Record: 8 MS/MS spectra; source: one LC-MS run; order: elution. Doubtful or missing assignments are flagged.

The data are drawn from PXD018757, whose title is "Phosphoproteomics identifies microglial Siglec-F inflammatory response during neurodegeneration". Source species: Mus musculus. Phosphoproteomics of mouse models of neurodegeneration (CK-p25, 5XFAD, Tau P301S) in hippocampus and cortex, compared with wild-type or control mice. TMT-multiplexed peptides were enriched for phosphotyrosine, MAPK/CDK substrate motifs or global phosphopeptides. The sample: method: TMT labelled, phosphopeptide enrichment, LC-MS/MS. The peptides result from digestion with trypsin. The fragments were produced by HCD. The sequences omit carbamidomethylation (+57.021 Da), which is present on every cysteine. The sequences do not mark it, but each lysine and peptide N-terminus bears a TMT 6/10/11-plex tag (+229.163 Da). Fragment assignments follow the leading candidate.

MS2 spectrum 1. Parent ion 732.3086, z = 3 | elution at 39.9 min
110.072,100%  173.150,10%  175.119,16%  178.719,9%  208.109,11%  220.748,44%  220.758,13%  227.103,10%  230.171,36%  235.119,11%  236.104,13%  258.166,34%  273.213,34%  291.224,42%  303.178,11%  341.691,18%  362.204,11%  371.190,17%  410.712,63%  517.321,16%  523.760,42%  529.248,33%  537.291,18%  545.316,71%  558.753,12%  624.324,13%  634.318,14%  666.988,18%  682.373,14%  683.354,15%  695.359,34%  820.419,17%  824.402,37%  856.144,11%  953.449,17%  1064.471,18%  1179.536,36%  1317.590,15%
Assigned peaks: 175.119: y_1 +R; 303.178: y_2 +Q; 537.291: y_4 +PH; 624.324: y_5 +S; 695.359: y_6 +A; 824.402: y_7 +E; 953.449: y_8 +E; 1179.536: y_10 +PE; 545.316: b_3 +VSE; 682.373: b_4 +H; 341.691: b_4(2+); 1064.471: y_9-18; 517.321: a_3; 227.103: int(PE); 235.119: int(PH); 110.072: H immonium; 230.171: intact tag
Suggested sequence: VSEHS[+79.9663]S[+79.9663]PEEEASPHQR - 99%
PTMs: phosphorylation on S5 and phosphorylation on S6 | Calculated monoisotopic mass: 2193.8932 Da | Precursor mass error: +4.9 ppm | Explained intensity: 50% | Source protein: Protein phosphatase 1 regulatory subunit 1B (Ppp1r1b, Q60829) | Neutral mass: 2193.904 Da

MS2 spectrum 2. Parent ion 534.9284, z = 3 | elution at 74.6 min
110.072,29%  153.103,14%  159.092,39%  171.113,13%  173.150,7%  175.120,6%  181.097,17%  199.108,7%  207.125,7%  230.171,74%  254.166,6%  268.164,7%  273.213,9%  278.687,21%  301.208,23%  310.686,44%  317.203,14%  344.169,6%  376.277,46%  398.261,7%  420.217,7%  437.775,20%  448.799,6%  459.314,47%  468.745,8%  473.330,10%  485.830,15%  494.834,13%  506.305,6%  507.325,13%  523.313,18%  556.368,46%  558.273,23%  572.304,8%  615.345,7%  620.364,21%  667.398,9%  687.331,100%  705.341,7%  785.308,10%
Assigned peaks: 376.277: y_1 +K; 523.313: y_2 +M[+15.9949]; 620.364: y_3 +P; 310.686: y_3(2+); 317.203: b_1 +S; 785.308: b_4 +WS[+79.9663]D; 459.314: y_2-64; 556.368: y_3-64; 278.687: y_3-64(2+); 572.304: b_3-98; 687.331: b_4-98; 159.092: W immonium; 230.171: intact tag
Suggested sequence: SWS[+79.9663]DPTPM[+15.9949]K - 95%
PTMs: phosphorylation on S3 and oxidation on M8 | Calculated monoisotopic mass: 1601.7566 Da | Precursor mass error: +4.2 ppm | Explained intensity: 62% | Source protein: NMDA receptor synaptonuclear signaling and neuronal migration factor (Nsmf, Q99NF2) | Neutral mass: 1601.763 Da

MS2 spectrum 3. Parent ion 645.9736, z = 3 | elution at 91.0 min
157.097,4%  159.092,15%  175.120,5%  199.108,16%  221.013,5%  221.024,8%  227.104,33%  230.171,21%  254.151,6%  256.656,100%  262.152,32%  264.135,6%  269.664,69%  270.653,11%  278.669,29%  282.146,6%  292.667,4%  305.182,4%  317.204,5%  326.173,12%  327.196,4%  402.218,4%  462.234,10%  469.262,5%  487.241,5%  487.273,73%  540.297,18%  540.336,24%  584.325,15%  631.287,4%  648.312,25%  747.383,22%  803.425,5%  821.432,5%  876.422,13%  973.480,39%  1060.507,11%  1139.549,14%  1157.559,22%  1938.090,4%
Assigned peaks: 175.120: y_1 +R; 262.152: y_2 +S; 462.234: y_4 +AE; 648.312: y_5 +W; 747.383: y_6 +V; 973.480: y_8 +PE; 487.241: y_8(2+); 1157.559: y_10 +PS; 317.204: b_1 +S; 876.422: b_6; 1060.507: b_8 +SP; 631.287: y_5-17; 1139.549: y_10-18; 487.273: b_3-98; 584.325: b_4-98; 199.108: int(PE-28); 227.104: int(PE); 264.135: int(PPS-18); 282.146: int(PPS); 326.173: int(PEV); 159.092: W immonium; 230.171: intact tag
Suggested sequence: STS[+79.9663]PPPSPEVWAESR - 80%; ST[+79.9663]SPPPSPEVWAESR - 20%
Source protein: Dematin (Dmtn, Q9WV69) | Neutral mass: 1934.899 Da

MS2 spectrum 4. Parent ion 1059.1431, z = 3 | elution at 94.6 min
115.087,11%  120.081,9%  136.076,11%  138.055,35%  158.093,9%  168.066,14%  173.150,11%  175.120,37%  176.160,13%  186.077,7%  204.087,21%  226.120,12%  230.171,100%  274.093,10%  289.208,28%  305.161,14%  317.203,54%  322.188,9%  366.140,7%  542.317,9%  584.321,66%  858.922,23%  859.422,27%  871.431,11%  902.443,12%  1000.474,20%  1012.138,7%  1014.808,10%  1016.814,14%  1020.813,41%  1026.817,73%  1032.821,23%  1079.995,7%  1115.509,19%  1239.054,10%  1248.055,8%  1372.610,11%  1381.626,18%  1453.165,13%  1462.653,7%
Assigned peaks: 175.120: y_1 +R; 322.188: y_2 +F; 584.321: y_4 +YV; 871.431: y_7 +ATD; 1000.474: y_8 +E; 1115.509: y_9 +D; 858.922: y_12(2+) +KED; 317.203: b_1 +S; 542.317: b_3 +PQ; 902.443: b_7; 1239.054: b_19(2+); 158.093: y_1-17; 305.161: y_2-17; 289.208: a_1; 226.120: int(PQ); 120.081: F immonium; 136.076: Y immonium; 230.171: intact tag; 859.422: y_12(2+) iso1
Suggested sequence: SPQGSSES[+79.9663]TSSDKEDDEATDYVFR - 25%; SPQGSSESTS[+79.9663]SDKEDDEATDYVFR - 20%; SPQGSSEST[+79.9663]SSDKEDDEATDYVFR - 20%; SPQGSSESTSS[+79.9663]DKEDDEATDYVFR - 15%; none of these - 20%
Source protein: Small G protein signaling modulator 1 (Sgsm1, Q8BPQ7) | Neutral mass: 3174.407 Da

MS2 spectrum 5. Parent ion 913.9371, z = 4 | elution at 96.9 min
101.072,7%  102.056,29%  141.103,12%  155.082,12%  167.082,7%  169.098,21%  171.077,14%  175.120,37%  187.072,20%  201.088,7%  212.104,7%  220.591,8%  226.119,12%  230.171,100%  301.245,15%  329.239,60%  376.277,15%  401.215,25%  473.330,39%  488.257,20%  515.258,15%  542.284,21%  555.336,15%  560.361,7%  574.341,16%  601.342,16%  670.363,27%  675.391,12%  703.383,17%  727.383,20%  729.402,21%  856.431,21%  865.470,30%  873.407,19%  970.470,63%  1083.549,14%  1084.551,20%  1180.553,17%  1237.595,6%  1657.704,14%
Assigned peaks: 175.120: y_1 +R; 401.215: y_3 +PE; 515.258: y_4 +N; 873.407: y_7 +TEQ; 329.239: b_1 +V; 555.336: b_3 +PE; 670.363: b_4 +D; 727.383: b_5 +G; 856.431: b_6 +E; 970.470: b_7 +N; 1083.549: b_8 +L; 301.245: a_1; 574.341: int(SEK); 703.383: int(ESEK); 101.072: Q immonium; 102.056: E immonium; 230.171: intact tag
Suggested sequence: VPEDGENLIESEKPNTSAES[+79.9663]DTEQNPER - 40%; VPEDGENLIES[+79.9663]EKPNTSAESDTEQNPER - 20%; VPEDGENLIESEKPNTS[+79.9663]AESDTEQNPER - 15%; VPEDGENLIESEKPNT[+79.9663]SAESDTEQNPER - 10%
Source protein: Protein unc-79 homolog (Unc79, Q0KK59) | Neutral mass: 3651.719 Da

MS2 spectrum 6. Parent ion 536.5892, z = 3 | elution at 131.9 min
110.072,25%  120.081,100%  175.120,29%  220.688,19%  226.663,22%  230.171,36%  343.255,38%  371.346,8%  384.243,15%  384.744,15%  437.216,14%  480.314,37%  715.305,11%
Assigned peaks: 175.120: y_1 +R; 437.216: y_3 +FD; 715.305: y_5 +YD; 343.255: b_1 +L; 480.314: b_2 +H; 110.072: H immonium; 120.081: F immonium; 230.171: intact tag
Suggested sequence: LHFS[+79.9663]VYDFDR - 95%
PTMs: phosphorylation on S4 | Calculated monoisotopic mass: 1606.7384 Da | Precursor mass error: +4.6 ppm | Explained intensity: 79% | Neutral mass: 1606.746 Da

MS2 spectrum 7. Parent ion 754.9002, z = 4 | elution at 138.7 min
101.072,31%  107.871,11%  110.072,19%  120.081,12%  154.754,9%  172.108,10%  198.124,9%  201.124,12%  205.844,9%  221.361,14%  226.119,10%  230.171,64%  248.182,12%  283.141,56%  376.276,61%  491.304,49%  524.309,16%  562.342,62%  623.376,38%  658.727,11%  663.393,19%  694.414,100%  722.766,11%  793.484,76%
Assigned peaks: 376.276: y_1 +K; 491.304: y_2 +D; 562.342: y_3 +A; 663.393: y_4 +T; 524.309: b_2 +FF; 623.376: b_3 +V; 694.414: b_4 +A; 793.484: b_5 +V; 198.124: int(PQ-28); 226.119: int(PQ); 283.141: int(PGQ); 101.072: Q immonium; 120.081: F immonium; 230.171: intact tag
Suggested sequence: FFVAVPGQVIS[+79.9663]PQSSSGGADLTADK - 60%; FFVAVPGQVISPQS[+79.9663]SSGGADLTADK - 10%; FFVAVPGQVISPQSS[+79.9663]SGGADLTADK - 10%; FFVAVPGQVISPQSSS[+79.9663]GGADLTADK - 10%
Source protein: C-Jun-amino-terminal kinase-interacting protein 4 (Spag9, Q58A65) | Neutral mass: 3015.572 Da

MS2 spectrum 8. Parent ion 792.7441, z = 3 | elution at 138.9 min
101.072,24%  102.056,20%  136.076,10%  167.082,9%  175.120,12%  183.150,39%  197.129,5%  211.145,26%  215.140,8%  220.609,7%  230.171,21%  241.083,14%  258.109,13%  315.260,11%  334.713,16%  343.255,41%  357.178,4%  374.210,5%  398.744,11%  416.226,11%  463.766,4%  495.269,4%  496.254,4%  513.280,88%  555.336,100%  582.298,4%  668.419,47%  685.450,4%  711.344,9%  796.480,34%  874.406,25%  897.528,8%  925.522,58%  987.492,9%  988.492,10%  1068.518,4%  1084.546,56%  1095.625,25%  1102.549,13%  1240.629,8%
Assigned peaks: 175.120: y_1 +R; 416.226: y_4 +PGS; 513.280: y_5 +P; 343.255: b_1 +L; 555.336: b_3 +PD; 668.419: b_4 +L; 796.480: b_5 +Q; 925.522: b_6 +E; 1095.625: b_8 +IG; 495.269: y_5-18; 496.254: y_5-17; 582.298: y_6-98; 711.344: y_7-98; 874.406: y_8-98; 987.492: y_9-98; 1084.546: y_10-98; 1240.629: y_12-98; 315.260: a_1; 897.528: a_6; 183.150: int(PL-28); 197.129: int(VP); 211.145: int(PL); 258.109: int(QE); 357.178: int(DLQ); 374.210: int(PLY); 101.072: Q immonium; 102.056: E immonium; 136.076: Y immonium; 230.171: intact tag; 988.492: y_9-98 iso1
Suggested sequence: LPDLQEIGVPLYES[+79.9663]PPGSR - 99%
PTMs: phosphorylation on S14 | Calculated monoisotopic mass: 2375.1977 Da | Precursor mass error: +5.4 ppm | Explained intensity: 89% | Source protein: Protocadherin-8 (Pcdh8, Q7TSK3) | Neutral mass: 2375.210 Da